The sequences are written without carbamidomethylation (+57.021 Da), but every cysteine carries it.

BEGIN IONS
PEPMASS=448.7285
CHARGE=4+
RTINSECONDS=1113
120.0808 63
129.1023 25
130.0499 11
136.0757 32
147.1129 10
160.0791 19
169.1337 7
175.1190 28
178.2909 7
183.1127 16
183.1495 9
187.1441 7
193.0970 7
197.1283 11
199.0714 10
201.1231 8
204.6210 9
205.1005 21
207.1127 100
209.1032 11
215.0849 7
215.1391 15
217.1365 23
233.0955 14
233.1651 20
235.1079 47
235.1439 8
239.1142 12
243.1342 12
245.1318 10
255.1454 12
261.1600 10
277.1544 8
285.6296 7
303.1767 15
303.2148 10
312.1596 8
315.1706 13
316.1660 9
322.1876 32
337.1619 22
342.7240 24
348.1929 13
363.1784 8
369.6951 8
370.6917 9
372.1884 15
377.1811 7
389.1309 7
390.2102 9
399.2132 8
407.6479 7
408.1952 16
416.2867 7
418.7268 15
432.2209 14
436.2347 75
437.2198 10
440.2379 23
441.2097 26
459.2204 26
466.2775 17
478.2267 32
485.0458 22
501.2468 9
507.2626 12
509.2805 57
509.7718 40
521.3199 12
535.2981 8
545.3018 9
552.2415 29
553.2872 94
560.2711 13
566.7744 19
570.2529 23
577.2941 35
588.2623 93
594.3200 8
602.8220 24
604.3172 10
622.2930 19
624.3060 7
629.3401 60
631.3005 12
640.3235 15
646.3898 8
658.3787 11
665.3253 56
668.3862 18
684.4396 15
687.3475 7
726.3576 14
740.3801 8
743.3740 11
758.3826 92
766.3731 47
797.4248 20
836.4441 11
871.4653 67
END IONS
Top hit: KADGSEVSFLEYYRK (99%)
Mods: none
Formula: C81H122N20O26
Explained intensity: 41%
Bond coverage: 11 of 14
Species: Mus musculus
Observed mass: 1790.885 Da
Stretches of unproven order: K1-G4
Labelled peaks: 120.0808 = Imm-F | 129.1023 = y_1-H2O | 136.0757 = Imm-Y | 147.1129 = y_1 | 183.1127 = b_2-NH3 | 285.6296 = b_6-H2O^2+ | 303.2148 = y_2 | 348.1929 = SFL internal | 370.6917 = y_5-H2O^2+ | 372.1884 = b_4 | 389.1309 = DGSE internal | 436.2347 = y_6^2+ | 441.2097 = b_5-H2O | 459.2204 = b_5 | 466.2775 = y_3 | 509.7718 = y_7^2+ | 553.2872 = y_8^2+ | 560.2711 = a_6 | 570.2529 = b_6-H2O | 588.2623 = b_6 | 602.8220 = y_9^2+ | 629.3401 = y_4 | 740.3801 = y_5-H2O | 758.3826 = y_5 | 871.4653 = y_6

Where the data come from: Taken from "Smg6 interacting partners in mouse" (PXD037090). Sample: Mus musculus. Adult mouse testis lysate in nondenaturing buffer; IP with anti-SMG6, anti-SMG7 or rabbit IgG on Dynabeads Protein G; washed; nanoLC (C18, 30 min gradient) Orbitrap MS with HCD data-dependent acquisition. Conditions of this sample: material: chromatoid body from testis; genotype: control (Smg6 floxed, Ngn3-Cre negative); extract: DDX4 immunoprecipitation (chromatoid body isolation). Protease: trypsin. MS/MS on LTQ Orbitrap Elite, fragmentation by HCD.